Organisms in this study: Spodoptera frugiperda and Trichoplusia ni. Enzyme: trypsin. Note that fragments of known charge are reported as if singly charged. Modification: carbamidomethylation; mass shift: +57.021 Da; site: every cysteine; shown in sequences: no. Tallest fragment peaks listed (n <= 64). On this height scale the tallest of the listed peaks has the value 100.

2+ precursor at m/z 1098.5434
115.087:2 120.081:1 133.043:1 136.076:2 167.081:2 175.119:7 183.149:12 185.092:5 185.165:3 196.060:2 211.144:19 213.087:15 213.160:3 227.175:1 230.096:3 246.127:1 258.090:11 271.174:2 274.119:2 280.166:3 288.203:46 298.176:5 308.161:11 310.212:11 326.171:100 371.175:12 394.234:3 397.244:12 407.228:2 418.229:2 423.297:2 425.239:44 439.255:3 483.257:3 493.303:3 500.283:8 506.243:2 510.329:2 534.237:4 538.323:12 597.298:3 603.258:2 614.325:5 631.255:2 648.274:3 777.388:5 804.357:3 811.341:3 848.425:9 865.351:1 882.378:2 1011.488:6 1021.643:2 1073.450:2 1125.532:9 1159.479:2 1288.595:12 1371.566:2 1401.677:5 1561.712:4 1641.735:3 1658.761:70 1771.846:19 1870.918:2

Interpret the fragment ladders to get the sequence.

The precursor's neutral mass is 2195.072 Da, given m/z 1098.5434 and charge 2+.

y series | from C-terminus | start H2O + H+ (19.018):
y1 175.119: +156.101 = R
y2 288.203: +113.084 = L/I
y4 500.283: +212.080 = possibly D + P
y5 614.325: +114.042 = N
y6 777.388: +163.063 = Y
y7 848.425: +71.037 = A
y8 1011.488: +163.063 = Y
y9 1125.532: +114.044 = N
y10 1288.595: +163.063 = Y
y11 1401.677: +113.082 = L/I
y12 1561.712: +160.035 = C(+57.02)
y13 1658.761: +97.049 = P
y14 1771.846: +113.085 = L/I
y15 1870.918: +99.072 = V
The last y ion falls 325.16 short of MH+, which corresponds to a gap of unknown composition

b-ion ladder, read starting at the N-terminus, from a single proton (1.007):
b2 213.087: +212.080 = possibly D + P
b3 326.171: +113.084 = L/I
b4 425.239: +99.068 = V
b5 538.323: +113.084 = L/I

Partial sequence: (212.080 Da)LVLPCLYNYAYN(212.080 Da)LR. I and L are not distinguished.

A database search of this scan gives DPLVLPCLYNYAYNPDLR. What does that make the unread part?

Gap 212.080 -> DP (212.080)
Gap 212.080 -> PD (212.080)
Peptide mass: 2195.072 Da (calculated).

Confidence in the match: firm, 99%
Annotation: b3 at 326.171 | y13 at 1658.761 | y2 at 288.203 | b4 at 425.239 | y14 at 1771.846 | internal PL at 211.144 | b2 at 213.087 | a4 at 397.244 | b5 at 538.323 | internal PL-CO at 183.149 | internal LPC at 371.175 | y10 at 1288.595 | internal PC at 258.090 | b3-H2O at 308.161 | internal PLV at 310.212 | y7 at 848.425 | y9 at 1125.532 | y4 at 500.283 | y1 at 175.119 | y8 at 1011.488 | y6 at 777.388 | y11 at 1401.677 | a3 at 298.176 | y5 at 614.325 | a2 at 185.092 | y12 at 1561.712 | internal PCLY at 534.237 | internal LV-CO at 185.165 | y13-NH3 at 1641.735 | internal LV at 213.160 | y4-NH3 at 483.257 | internal PC-CO at 230.096 | internal PCLYNY at 811.341 | y5-NH3 at 597.298 | y15 at 1870.918 | b4-H2O at 407.228 | y2-NH3 at 271.174 | a5 at 510.329 | imm. Y at 136.076 | internal CL at 274.119 | internal PLVL at 423.297 | imm. C(cam) at 133.043 | internal CL-CO at 246.127